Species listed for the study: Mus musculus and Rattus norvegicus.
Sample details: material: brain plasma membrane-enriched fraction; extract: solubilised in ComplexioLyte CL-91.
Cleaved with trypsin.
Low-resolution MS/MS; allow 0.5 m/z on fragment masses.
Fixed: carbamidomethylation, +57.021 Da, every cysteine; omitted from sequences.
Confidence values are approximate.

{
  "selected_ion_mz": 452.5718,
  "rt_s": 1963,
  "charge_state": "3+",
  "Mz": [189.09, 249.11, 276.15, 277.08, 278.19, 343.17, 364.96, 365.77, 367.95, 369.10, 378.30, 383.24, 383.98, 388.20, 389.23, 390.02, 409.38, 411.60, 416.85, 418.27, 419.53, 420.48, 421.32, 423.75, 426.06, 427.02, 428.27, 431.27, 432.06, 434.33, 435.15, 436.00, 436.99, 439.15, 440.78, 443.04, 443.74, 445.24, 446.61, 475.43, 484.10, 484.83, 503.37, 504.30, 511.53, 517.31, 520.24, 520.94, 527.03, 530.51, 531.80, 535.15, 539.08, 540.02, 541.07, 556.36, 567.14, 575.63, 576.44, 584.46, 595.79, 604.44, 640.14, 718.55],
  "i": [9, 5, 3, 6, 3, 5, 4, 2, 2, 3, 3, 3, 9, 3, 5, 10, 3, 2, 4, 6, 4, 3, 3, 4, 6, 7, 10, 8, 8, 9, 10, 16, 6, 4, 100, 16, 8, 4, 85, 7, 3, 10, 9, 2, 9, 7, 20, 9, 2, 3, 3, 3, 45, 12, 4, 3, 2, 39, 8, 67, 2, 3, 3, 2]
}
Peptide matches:
1. STQALHNTNLTR [0.99]
Formula: C55H94N20O20
Theoretical neutral mass: 1354.6953 Da
Error: -1.3 ppm
Bonds covered: 8 of 11
Protein's organism: Rattus norvegicus
Neutral mass: 1354.694 Da
Order taken from the database: S1-T2, H6-N7, T11-R12
Peaks accounted for:
189.09: b(2)+
276.15: y(2)+
388.20: b(4)+
389.23: y(3)+
390.02: y(10)+++
428.27: y(7)++
446.61: prec-H2O+++
503.37: y(4)+
504.30: y(4)+ 13C
511.53: y(9)-H2O++
520.24: y(9)++
584.46: y(10)++
604.44: y(5)+